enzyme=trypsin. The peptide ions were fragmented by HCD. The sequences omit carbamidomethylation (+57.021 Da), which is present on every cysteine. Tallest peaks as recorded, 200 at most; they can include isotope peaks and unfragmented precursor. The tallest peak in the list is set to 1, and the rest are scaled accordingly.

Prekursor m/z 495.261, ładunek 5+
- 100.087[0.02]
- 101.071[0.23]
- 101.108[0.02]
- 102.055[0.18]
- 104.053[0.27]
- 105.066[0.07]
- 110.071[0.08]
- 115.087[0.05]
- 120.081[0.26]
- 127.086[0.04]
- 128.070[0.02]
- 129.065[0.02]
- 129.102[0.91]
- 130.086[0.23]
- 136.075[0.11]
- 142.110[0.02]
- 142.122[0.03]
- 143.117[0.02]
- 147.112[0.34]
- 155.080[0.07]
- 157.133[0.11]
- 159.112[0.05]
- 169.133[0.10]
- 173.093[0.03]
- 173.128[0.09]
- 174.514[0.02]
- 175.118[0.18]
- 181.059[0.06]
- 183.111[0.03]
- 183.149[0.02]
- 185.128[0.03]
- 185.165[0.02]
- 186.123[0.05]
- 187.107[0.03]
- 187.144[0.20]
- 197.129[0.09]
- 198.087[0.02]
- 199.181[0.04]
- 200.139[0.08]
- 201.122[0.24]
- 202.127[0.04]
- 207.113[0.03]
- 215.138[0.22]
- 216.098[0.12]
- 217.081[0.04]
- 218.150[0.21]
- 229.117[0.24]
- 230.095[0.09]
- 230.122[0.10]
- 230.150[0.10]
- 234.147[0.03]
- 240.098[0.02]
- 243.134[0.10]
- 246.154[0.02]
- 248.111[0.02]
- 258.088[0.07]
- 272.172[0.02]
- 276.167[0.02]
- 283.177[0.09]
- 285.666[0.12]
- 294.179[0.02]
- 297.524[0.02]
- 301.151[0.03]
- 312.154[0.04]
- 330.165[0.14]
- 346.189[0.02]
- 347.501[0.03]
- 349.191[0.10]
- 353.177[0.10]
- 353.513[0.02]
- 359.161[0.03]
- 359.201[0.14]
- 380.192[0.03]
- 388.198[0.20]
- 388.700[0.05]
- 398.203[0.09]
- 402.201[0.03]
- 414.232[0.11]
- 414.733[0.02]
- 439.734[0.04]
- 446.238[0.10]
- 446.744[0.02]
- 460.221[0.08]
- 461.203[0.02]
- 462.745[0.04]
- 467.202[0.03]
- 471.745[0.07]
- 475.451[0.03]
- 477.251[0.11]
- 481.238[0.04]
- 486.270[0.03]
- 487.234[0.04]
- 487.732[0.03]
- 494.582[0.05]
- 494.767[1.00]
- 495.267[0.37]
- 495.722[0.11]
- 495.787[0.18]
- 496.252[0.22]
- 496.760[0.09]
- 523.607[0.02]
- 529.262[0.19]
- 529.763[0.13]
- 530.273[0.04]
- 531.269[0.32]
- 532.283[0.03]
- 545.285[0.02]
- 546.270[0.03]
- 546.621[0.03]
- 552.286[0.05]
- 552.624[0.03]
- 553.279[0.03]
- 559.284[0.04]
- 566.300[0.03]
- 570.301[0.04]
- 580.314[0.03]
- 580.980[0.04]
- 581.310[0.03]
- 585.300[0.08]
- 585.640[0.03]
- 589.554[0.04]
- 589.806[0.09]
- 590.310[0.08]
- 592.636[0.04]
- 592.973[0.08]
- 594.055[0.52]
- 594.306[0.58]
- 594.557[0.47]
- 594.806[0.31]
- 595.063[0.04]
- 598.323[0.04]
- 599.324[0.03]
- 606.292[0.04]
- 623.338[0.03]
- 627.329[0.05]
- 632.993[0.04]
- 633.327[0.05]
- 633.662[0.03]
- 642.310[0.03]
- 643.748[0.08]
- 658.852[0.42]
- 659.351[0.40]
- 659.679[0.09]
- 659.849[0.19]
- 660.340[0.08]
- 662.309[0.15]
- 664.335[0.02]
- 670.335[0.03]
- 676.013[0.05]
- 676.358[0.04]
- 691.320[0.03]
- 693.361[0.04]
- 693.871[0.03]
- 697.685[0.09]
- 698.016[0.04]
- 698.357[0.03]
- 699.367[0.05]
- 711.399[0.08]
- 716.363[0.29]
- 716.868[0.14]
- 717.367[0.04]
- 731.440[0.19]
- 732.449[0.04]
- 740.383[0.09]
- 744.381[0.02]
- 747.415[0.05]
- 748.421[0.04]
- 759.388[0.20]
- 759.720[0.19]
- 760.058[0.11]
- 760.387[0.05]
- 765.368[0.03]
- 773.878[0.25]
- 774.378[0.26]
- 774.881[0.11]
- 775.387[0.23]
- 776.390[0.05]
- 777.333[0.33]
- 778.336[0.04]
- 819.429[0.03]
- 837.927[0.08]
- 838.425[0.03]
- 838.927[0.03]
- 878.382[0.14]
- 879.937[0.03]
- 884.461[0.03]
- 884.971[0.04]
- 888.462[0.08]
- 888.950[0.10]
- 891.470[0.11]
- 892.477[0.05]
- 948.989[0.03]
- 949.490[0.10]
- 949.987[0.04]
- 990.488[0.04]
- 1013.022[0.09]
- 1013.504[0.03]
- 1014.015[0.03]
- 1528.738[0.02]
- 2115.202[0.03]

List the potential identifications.
VPGKDTVTKDN[Deamidated]GIRPSSLEQMAK [0.99]

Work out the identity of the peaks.
101.071,immonium Q
101.108,immonium K
102.055,immonium E
104.053,immonium M
129.102,y1-18
130.086,y1-17
147.112,y1
169.133,a2
183.111,b4-17^2
197.129,b2
200.139,y2-18
201.122,y2-17
202.127,y2-17+i
218.150,y2
283.177,internal-PGK
301.151,internal-GKD
312.154,internal-SLE-18
330.165,internal-SLE
349.191,y3
398.203,internal-PGKD
460.221,y4-17
477.251,y4
487.234,y9-17^2
487.732,y9-17^2+i
580.314,b6-18
585.300,b17^3
585.640,b17^3+i
592.636,y16^3
592.973,y16^3+i
598.323,b6
599.324,b6+i
606.292,y5
642.310,internal-PSSLEQ
658.852,y12^2
659.351,y12^2+i
659.849,y12^2+2i
697.685,y19^3
698.016,y19^3+i
716.363,y13^2
716.868,y13^2+i
717.367,y13^2+2i
740.383,y20^3
759.388,y21^3
759.720,y21^3+i
760.058,y21^3+2i
760.387,y21^3+3i
765.368,y14-17^2
773.878,y14^2
774.378,y14^2+i
774.881,y14^2+2i
837.927,y15^2
838.425,y15^2+i
838.927,y15^2+2i
879.937,y16-17^2
888.462,y16^2
990.488,y9
1528.738,y14-18

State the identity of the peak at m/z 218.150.
m/z 218.150 is y2: the last 2 residues (AK), charge 1+.

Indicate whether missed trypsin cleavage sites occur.
2, on the C-terminal side of K4 and K9.

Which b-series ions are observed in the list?
b2, b6 and b17.

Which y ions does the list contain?
y1, y2, y3, y4, y5, y9, y12, y13, y14, y15, y16, y19, y20 and y21.